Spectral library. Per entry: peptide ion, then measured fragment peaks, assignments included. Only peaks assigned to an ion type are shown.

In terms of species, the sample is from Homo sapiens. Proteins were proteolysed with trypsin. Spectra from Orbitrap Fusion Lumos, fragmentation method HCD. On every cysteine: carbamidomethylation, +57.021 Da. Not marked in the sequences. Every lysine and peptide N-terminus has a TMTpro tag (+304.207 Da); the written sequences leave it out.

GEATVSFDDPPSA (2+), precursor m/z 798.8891
-----
120.081 | 59 "F immonium"
157.097 | 37 "PS-CO internal"
177.087 | 35 "y2"
185.092 | 84 "PS internal"
195.113 | 25 "PP internal"
274.139 | 410 "y3"
282.145 | 90 "PPS internal"
305.214 | 28 "intact tag"
350.134 | 25 "SFD internal"
353.182 | 41 "y4-H2O"
362.236 | 33 "b1"
371.192 | 1000 "y4"
378.129 | 33 "FDD internal"
465.161 | 38 "SFDD internal"
491.278 | 108 "b2"
562.316 | 163 "b3"
635.368 | 29 "a4"
645.353 | 107 "b4-H2O"
663.363 | 329 "b4"
734.437 | 57 "a5"
744.421 | 94 "b5-H2O"
762.431 | 273 "b5"
831.453 | 98 "b6-H2O"
849.463 | 148 "b6"
978.521 | 40 "b7-H2O"
996.533 | 26 "b7"
1111.557 | 167 "b8"
1208.574 | 72 "b9-H2O"
1226.585 | 482 "b9"
-----
ID confidence: near certain

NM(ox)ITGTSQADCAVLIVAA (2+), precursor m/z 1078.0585
-----
315.130 | 158 "QAD internal"
331.143 | 157 "CAV internal"
347.101 | 203 "ADC internal"
402.161 | 198 "SQAD internal"
566.293 | 159 "b2"
679.377 | 1000 "b3"
780.424 | 822 "b4"
837.446 | 255 "b5"
938.493 | 943 "b6"
1025.524 | 443 "b7"
1153.585 | 333 "b8"
1224.621 | 189 "b9"
1225.625 | 265 "b9 13C"
1339.648 | 215 "b10"
-----
ID confidence: near certain